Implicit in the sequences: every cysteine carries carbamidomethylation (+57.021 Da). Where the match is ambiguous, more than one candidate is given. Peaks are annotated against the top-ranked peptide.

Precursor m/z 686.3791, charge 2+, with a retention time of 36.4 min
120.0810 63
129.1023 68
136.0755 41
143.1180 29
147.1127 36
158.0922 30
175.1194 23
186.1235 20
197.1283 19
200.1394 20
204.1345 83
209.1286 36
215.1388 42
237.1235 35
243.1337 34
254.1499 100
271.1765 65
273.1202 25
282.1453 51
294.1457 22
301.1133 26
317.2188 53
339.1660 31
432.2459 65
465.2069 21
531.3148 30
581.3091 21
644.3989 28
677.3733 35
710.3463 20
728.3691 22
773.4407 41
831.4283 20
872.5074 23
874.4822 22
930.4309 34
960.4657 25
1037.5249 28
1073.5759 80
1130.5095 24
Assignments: no ion series assigned
Sequence: no peptide assigned
Measured neutral mass: 1370.744 Da

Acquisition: Taxonomy: Equus caballus. The study examines how the proteome and transcriptome of the equine embryo change during maternal recognition of pregnancy. Embryos were collected by uterine flushing from mares on days 10 to 13 after ovulation, and proteins were compared mainly between small (≤5 mm) and large (≥7 mm) embryos. The sample: material: embryo (conceptus). For digestion, trypsin was used. The spectra come from Q Exactive HF, and fragmentation was by HCD.